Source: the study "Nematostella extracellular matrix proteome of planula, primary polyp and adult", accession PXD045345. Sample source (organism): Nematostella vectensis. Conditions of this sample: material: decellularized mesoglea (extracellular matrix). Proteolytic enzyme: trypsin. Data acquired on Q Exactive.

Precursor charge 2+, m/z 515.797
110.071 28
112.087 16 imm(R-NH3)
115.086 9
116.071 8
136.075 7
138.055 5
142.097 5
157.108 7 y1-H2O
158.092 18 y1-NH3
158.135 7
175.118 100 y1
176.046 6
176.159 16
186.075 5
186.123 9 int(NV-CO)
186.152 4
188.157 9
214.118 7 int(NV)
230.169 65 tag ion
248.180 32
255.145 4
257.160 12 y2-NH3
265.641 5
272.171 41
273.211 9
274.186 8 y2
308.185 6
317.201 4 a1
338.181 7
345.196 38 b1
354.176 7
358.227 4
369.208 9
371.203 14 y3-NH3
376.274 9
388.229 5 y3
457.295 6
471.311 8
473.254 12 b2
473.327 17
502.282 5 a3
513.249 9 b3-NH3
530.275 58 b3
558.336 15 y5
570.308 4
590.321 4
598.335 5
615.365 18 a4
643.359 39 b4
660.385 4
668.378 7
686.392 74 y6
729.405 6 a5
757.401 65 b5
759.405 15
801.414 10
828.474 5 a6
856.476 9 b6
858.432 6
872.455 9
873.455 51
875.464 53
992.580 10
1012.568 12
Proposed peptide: [TMT6plex]-DQGINVR
Match confidence: 0.99
Modifications: a TMT 6/10/11-plex tag on the N-terminus; Calculated monoisotopic mass: 1029.5770 Da; Bond coverage: 6 of 6; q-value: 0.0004; Protein: ENTH domain-containing protein (NEMVEDRAFT_v1g82777, A7RIC8)